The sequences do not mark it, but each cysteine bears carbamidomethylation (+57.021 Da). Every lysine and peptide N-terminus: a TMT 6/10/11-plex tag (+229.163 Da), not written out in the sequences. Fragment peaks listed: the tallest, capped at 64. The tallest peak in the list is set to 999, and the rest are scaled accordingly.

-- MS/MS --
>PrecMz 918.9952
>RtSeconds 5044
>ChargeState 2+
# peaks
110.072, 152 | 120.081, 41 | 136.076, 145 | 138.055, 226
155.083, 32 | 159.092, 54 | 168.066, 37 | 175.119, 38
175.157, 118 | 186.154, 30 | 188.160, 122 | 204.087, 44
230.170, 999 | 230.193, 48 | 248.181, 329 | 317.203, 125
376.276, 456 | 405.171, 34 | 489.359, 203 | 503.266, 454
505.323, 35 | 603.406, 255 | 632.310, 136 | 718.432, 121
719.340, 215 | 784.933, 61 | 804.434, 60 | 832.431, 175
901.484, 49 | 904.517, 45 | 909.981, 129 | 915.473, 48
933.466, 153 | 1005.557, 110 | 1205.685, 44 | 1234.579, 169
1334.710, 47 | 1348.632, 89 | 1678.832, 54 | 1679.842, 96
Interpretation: SADESLTWN(+0.98)NLK
Reliability: firm, 99%
Calculated mass: 1835.9671 Da
Mass error: +4.8 ppm
Matched intensity: 71%
Bond coverage: 10 of 11
Source protein: Serotransferrin (TF, A0ABI7XZV6)
Taxon: Felis catus
Measured neutral mass: 1835.976 Da
Assigned peaks:
- 159.092: W immonium
- 230.170: whole tag
- 317.203: b1
- 376.276: y1
- 489.359: y2
- 503.266: b3
- 603.406: y3
- 632.310: b4
- 718.432: y4
- 719.340: b5
- 804.434: a6
- 832.431: b6
- 904.517: y5
- 909.981: prec-H2O++
- 915.473: b7-H2O
- 933.466: b7
- 1005.557: y6
- 1205.685: y8
- 1234.579: b9
- 1334.710: y9
- 1348.632: b10

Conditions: Biological source: Felis catus. The study looks for serum protein biomarkers of feline primary cardiomyopathy with congestive heart failure. Serum from cats with cardiomyopathy and congestive heart failure, cats with asymptomatic cardiomyopathy and healthy cats was compared by TMT-based quantitative proteomics. Each run is a TMT sixplex pool of five samples plus a pooled internal standard. Sample details: material: serum. Protease for the digest: trypsin. Data were collected on Q Exactive.